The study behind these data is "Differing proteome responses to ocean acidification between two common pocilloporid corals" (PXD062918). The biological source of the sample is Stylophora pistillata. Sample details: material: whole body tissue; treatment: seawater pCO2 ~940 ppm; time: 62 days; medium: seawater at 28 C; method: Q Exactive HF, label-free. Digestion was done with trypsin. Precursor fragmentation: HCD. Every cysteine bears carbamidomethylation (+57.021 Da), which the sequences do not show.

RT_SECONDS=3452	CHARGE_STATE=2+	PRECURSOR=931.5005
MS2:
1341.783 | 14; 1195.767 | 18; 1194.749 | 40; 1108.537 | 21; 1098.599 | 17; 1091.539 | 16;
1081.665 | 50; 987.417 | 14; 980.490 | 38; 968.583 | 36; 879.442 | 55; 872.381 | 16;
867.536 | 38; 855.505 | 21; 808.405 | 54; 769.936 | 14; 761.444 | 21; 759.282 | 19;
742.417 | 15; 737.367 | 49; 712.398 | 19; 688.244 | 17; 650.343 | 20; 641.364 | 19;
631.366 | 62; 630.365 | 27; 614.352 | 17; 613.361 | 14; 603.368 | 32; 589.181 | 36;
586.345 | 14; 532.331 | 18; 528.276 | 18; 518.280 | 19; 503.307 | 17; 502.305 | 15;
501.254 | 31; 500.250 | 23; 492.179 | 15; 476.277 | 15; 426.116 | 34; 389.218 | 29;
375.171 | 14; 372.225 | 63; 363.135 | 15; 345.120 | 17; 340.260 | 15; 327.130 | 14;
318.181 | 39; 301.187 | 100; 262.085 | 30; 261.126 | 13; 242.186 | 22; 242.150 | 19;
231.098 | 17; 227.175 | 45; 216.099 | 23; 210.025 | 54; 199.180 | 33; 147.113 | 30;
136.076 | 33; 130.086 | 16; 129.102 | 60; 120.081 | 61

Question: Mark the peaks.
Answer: b2 +IL at 227.175, b3 +L at 340.260, b8 at 867.536, b9 +T at 968.583, b10 +L at 1081.665, b11 +L at 1194.749, b12 +M[Oxidation] at 1341.783, y10-NH3 at 1091.539, b9-NH3++ at 476.277, b10-H2O++ at 532.331, b14-H2O++ at 769.936, a2 at 199.180

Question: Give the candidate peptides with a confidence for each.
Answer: ILLKGDNITLLM[Oxidation]NTEAS
Estimated confidence: 99%

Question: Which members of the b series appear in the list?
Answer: b2, b3, b8, b9, b10, b11 and b12.